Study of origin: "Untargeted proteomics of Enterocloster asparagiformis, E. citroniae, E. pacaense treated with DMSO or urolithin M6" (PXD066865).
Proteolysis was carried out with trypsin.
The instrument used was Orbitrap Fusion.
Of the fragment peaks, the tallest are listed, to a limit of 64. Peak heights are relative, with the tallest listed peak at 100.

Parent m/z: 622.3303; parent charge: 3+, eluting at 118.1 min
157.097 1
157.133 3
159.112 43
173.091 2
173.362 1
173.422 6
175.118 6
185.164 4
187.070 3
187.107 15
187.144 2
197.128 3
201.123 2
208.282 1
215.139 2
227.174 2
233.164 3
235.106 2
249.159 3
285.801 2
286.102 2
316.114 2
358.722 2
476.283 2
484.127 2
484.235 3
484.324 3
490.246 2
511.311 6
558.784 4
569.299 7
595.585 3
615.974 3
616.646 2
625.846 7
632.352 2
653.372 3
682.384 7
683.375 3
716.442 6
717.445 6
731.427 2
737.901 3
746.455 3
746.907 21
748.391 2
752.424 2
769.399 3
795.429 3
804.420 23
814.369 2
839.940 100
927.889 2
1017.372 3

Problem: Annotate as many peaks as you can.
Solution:
| m/z | ion |
|---|---|
| 175.118 | y1 +R |
| 476.283 | y4 +LTS |
| 752.424 | y6 +YL |
| 511.311 | y8++ +RI |
| 625.846 | y10++ +ND |
| 682.384 | y11++ +I |
| 746.907 | y12++ +E |
| 804.420 | y13++ +D |
| 839.940 | y14++ +A |
| 187.107 | b2 +SV |
| 737.901 | y12-H2O++ |
| 159.112 | a2 |
| 616.646 | prec-NH3+++ |
| 187.070 | int(AD) |
| 187.144 | int(LT-CO) |
| 197.128 | int(LT-H2O) |
| 215.139 | int(LT) |
| 227.174 | int(LL) |
| 316.114 | int(ADE) |

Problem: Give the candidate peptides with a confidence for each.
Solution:
1. SVADEINDRIYLLTSR (confidence 99%)

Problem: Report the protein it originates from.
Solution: Putative ATP synthase, subunit C (CLOSTASPAR_06658, C0DBK3, [Clostridium] asparagiforme), residues 287 to 302.

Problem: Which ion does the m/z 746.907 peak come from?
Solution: Assignment for m/z 746.907: y12++, i.e. the last 12 residues (EINDRIYLLTSR), charge 2+.

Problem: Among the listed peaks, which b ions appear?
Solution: b2.